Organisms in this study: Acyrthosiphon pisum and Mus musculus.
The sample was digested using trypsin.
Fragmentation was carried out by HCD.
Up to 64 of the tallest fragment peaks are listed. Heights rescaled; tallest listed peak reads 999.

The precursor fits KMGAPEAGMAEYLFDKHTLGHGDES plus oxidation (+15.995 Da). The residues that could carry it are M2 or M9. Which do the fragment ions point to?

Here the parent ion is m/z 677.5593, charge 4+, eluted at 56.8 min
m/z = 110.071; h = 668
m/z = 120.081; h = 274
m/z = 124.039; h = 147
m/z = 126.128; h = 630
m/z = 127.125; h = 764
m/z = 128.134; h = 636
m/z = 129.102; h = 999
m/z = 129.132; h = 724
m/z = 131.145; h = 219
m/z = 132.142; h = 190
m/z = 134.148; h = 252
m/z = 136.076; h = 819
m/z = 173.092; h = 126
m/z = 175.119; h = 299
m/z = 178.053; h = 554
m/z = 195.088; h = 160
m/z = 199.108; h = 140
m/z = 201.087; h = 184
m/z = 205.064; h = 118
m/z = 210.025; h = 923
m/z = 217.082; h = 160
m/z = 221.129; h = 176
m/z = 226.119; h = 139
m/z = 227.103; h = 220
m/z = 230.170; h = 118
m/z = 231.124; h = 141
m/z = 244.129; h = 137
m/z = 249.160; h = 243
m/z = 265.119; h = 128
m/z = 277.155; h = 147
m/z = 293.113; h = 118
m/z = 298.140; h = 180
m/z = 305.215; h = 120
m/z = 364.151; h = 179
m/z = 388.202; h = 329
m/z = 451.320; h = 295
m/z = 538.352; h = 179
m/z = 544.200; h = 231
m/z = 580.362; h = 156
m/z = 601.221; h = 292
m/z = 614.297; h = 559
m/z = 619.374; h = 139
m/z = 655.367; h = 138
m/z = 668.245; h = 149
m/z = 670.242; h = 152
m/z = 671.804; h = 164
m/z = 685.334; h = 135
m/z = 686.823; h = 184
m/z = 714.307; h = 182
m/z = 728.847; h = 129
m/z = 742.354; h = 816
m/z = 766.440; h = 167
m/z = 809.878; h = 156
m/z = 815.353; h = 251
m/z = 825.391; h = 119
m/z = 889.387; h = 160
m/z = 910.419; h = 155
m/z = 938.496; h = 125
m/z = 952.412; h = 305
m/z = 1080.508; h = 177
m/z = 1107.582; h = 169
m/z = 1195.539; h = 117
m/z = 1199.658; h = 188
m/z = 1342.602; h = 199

The site of modification is M9; the peptide is KMGAPEAGM(ox)AEYLFDKHTLGHGDES. b4 at 388.202, b6 at 614.297 and b8 at 742.354 will fit M9 but will not fit M2.

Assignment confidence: very strong, 99%
Assignments: 544.200: y5 | 601.221: y6 | 714.307: y7 | 815.353: y8 | 952.412: y9 | 1080.508: y10 | 1195.539: y11 | 1342.602: y12 | 671.804: y12++ | 809.878: y14++ | 388.202: b4 | 614.297: b6 | 685.334: b7 | 742.354: b8 | 889.387: b9 | 217.082: y2-H2O | 825.391: b9-CH4SO | 226.119: int. GAP | 298.140: int. APE | 364.151: int. AEY | 110.071: imm H | 120.081: imm F | 136.076: imm Y